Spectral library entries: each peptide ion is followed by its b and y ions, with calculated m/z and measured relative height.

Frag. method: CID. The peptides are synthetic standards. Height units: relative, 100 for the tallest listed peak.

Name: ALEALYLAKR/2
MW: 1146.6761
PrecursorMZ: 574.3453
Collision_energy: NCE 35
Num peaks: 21
175.119 6 y1
185.128 10 b2
303.214 8 y2
314.171 16 b3
325.703 4 y5^2
374.251 25 y3
382.245 7 y6^2
385.208 18 b4
417.763 22 y7^2
482.285 42 y8^2
487.335 38 y4
498.292 11 b5
538.827 16 y9^2
650.398 100 y5
661.356 10 b6
763.482 48 y6
774.440 7 b7
834.520 46 y7
845.477 6 b8
963.562 39 y8
973.572 2 b9

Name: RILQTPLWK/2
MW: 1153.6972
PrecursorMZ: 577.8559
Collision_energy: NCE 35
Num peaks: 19
270.192 4 b2
333.192 28 y2
355.221 3 b6^2
383.277 4 b3
411.763 4 b7^2
443.263 13 y7^2
446.276 3 y3
499.805 2 y8^2
504.803 14 b8^2
511.335 11 b4
543.329 24 y4
612.383 30 b5
644.377 9 y5
709.436 1 b6
772.435 3 y6
822.520 100 b7
885.519 2 y7
998.603 4 y8
1008.599 41 b8

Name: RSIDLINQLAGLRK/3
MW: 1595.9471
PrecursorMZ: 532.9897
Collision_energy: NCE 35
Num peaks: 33
208.653 3 y3^2
237.163 2 y4^2
244.140 2 b2
272.682 6 y5^2
293.171 2 b5^2
303.214 4 y2
329.224 11 y6^2
349.713 17 b6^2
357.224 3 b3
393.253 7 y7^2
406.735 18 b7^2
416.298 23 y3
450.275 33 y8^2
470.764 47 b8^2
472.251 34 b4
473.319 68 y4
506.817 10 y9^2
527.306 29 b9^2
544.357 100 y5
562.825 1 b10^2
563.359 33 y10^2
585.336 79 b5
620.872 1 y11^2
657.441 49 y6
677.414 2 y12^2
698.420 82 b6
720.930 6 y13^2
725.928 31 b13^2
785.499 15 y7
812.462 17 b7
899.542 17 y8
940.521 32 b8
1053.605 2 b9

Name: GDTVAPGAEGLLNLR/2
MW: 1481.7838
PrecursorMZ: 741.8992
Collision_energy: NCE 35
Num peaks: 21
274.103 1 b3
288.203 1 y2
373.172 3 b4
402.246 4 y3
444.209 19 b5
515.330 3 y4
520.298 21 y10^2
555.817 12 y11^2
605.351 2 y12^2
655.875 3 y13^2
669.320 4 b8
685.436 7 y6
798.363 4 b9
814.478 5 y7
942.537 2 y9
968.468 2 b11
1039.589 100 y10
1081.552 4 b12
1110.627 19 y11
1195.595 2 b13
1308.679 1 b14

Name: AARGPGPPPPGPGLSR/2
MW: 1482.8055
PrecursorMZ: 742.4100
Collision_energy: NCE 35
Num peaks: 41
262.151 4 y2
299.183 30 b3
352.696 3 b8^2
356.204 10 b4
375.235 4 y3
390.722 8 y8^2
401.222 4 b9^2
432.257 3 y4
439.248 8 y9^2
449.748 3 b10^2
453.257 3 b5
478.259 4 b11^2
487.775 21 y10^2
510.278 30 b6
516.285 6 y11^2
526.785 6 b12^2
529.309 20 y5
555.296 21 b13^2
564.812 10 y12^2
586.331 11 y6
593.322 21 y13^2
607.331 21 b7
611.838 17 b14^2
655.354 10 b15^2
671.373 23 y14^2
683.383 30 y7
704.384 41 b8
706.891 15 y15^2
780.436 42 y8
801.437 15 b9
877.489 66 y9
898.489 4 b10
955.511 45 b11
974.542 77 y10
1031.563 18 y11
1052.564 3 b12
1109.585 11 b13
1128.616 42 y12
1185.637 100 y13
1222.669 11 b14
1309.701 21 b15

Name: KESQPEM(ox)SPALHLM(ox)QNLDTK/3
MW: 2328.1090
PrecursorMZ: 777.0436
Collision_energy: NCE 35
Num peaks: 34
248.160 14 y2
258.145 2 b2
363.187 3 y3
473.235 5 b4
489.750 2 y8^2
551.248 3 b10^2
558.279 12 y9^2
590.314 2 y5
607.790 2 b11^2
614.821 5 y10^2
650.340 3 y11^2
676.319 11 b12^2
699.331 8 b6
718.373 3 y6
732.861 8 b13^2
742.382 6 y13^2
806.379 5 b14^2
815.900 5 y14^2
846.366 2 b7
865.408 12 y7
870.408 3 b15^2
880.421 3 y15^2
927.430 5 b16^2
928.948 45 y16^2
933.398 3 b8
978.492 12 y8
983.972 9 b17^2
992.977 8 y17^2
1036.493 16 y18^2
1041.485 100 b18^2
1092.009 9 b19^2
1101.488 17 b10
1115.551 6 y9
1214.572 8 b11